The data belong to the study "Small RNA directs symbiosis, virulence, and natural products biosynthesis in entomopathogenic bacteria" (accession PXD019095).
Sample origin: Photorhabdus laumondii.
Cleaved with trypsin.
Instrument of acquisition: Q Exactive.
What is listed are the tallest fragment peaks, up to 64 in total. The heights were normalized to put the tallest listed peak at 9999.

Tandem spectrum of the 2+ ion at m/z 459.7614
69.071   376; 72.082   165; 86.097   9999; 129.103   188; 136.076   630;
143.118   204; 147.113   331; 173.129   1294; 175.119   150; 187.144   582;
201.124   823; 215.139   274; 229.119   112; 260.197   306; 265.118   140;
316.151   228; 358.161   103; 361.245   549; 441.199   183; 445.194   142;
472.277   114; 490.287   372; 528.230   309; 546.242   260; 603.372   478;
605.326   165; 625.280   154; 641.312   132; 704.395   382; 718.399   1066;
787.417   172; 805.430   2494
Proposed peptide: ISDIETLK
Chance of being right: 0.99
Could also be: n/a
Mods: none | Monoisotopic mass: 917.5070 Da | Matched intensity: 86% | Protein's organism: Photorhabdus laumondii | Measured neutral mass: 917.508 Da | Order not fixed by the main ion series: none
Matched peaks:
147.113: y1
260.197: y2
361.245: y3
490.287: y4
603.372: y5
718.399: y6
805.430: y7
201.124: b2
316.151: b3
129.103: y1-H2O
472.277: y4-H2O
787.417: y7-H2O
641.312: b6-H2O
173.129: a2
187.144: internal TL-CO
215.139: internal TL
229.119: internal DI
358.161: internal DIE
445.194: internal SDIE
86.097: L/I immonium